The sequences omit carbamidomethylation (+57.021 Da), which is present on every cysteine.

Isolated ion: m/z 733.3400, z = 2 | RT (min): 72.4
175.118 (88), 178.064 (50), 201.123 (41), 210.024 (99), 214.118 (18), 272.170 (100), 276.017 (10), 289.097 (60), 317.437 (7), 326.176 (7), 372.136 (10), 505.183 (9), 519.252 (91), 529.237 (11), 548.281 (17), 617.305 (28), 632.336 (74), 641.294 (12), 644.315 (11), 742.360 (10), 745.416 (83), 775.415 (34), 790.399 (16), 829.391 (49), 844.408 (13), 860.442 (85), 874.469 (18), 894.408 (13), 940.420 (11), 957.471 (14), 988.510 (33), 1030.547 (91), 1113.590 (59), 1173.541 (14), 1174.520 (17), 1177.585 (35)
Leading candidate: CQM[+15.9949]GLDLLGSAER [0.99]
Chemical formula: C58H100N18O22S2 | Calculated mass: 1464.6701 Da | Precursor error: -3.2 ppm | Backbone bonds with an ion: 7 of 12 | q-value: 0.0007 | Protein: C3/C5 convertase (si:ch1073-280e3.1, A0A1S3NRD5) | Protein's organism: Salmo salar | Measured neutral mass: 1464.665 Da
Fragment matches: y1 (175.118); b2 (289.097); y5 (519.252); y6 (632.336); y12-H2O^2 (644.315); y7 (745.416); y8 (860.442); y10 (1030.547); y11-CH4SO (1113.590); y11 (1177.585)

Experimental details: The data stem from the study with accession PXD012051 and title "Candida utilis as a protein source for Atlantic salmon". Sample from Salmo salar. Sample details: material: blood plasma. Peptides were generated by digestion with trypsin. Data were collected on Q Exactive.